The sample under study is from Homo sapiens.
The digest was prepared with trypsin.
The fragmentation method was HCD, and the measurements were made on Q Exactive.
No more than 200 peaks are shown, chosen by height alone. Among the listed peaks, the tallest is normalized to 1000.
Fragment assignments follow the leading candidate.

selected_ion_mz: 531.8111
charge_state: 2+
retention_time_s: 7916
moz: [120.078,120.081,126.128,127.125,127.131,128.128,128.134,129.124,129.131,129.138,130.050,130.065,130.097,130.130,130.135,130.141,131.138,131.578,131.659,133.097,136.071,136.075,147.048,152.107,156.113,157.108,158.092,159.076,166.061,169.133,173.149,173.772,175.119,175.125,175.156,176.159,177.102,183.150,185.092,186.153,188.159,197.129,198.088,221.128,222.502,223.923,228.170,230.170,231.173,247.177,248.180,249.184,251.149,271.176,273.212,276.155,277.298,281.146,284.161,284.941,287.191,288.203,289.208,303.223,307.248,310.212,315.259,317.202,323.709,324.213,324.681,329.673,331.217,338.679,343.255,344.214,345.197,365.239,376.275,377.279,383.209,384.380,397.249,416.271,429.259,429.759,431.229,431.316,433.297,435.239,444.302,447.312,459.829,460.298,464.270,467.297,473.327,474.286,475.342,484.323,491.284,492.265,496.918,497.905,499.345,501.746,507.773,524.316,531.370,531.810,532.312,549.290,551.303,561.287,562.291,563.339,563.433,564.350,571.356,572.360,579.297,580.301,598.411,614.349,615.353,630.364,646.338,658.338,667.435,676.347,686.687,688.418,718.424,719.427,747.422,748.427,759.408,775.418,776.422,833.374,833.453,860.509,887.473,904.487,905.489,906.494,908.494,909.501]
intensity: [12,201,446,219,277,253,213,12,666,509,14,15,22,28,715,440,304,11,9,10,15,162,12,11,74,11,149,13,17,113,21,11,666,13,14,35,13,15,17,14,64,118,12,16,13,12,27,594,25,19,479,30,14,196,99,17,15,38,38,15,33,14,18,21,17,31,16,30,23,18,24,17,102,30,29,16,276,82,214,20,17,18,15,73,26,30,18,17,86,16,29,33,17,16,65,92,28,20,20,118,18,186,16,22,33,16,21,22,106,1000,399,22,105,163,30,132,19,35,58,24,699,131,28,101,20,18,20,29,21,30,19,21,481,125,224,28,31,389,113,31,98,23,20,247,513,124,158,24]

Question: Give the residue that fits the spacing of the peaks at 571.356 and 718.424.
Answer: Observed 147.068, residue mass 147.068, matched to phenylalanine (F).

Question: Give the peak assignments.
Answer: 120.08 [immonium F] | 126.13 [tag reporter] | 127.13 [tag reporter] | 127.13 [tag reporter] | 128.13 [tag reporter] | 128.13 [tag reporter] | 129.12 [tag reporter] | 129.13 [tag reporter] | 129.14 [tag reporter] | 130.13 [tag reporter] | 130.14 [tag reporter] | 130.14 [tag reporter] | 131.14 [tag reporter] | 157.11 [y1-H2O] | 158.09 [y1-NH3] | 169.13 [internal PV-CO] | 175.12 [y1] | 185.09 [internal SP] | 197.13 [internal PV] | 230.17 [cleaved tag] | 231.17 [cleaved tag isotope] | 271.18 [y2-NH3] | 284.16 [internal SPV] | 288.20 [y2] | 310.21 [internal PVL] | 317.20 [a1] | 345.20 [b1] | 431.23 [internal FSPV] | 464.27 [a2] | 467.30 [y4-NH3] | 484.32 [y4] | 492.27 [b2] | 531.81 [p++] | 532.31 [p++ isotope] | 551.30 [a3] | 561.29 [b3-H2O] | 562.29 [b3-H2O isotope] | 571.36 [y5] | 572.36 [y5 isotope] | 579.30 [b3] | 580.30 [b3 isotope] | 658.34 [b4-H2O] | 676.35 [b4] | 718.42 [y6] | 719.43 [y6 isotope] | 747.42 [a5] | 748.43 [a5 isotope] | 775.42 [b5] | 776.42 [b5 isotope]

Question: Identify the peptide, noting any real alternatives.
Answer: {"(+229.16)-DFSPVLR": "confident"}

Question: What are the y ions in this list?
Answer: y1, y2, y4, y5 and y6.

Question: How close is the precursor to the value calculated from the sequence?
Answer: From the calculated m/z, 531.8109, an error of +0.4 ppm follows.

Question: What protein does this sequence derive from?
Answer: 17-beta-hydroxysteroid dehydrogenase type 2 (HSD17B2, P37059), residues 317 to 323.

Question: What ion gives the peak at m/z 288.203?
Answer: The peak at m/z 288.203 comes from y2, that is, the last 2 residues (LR), charge 1+.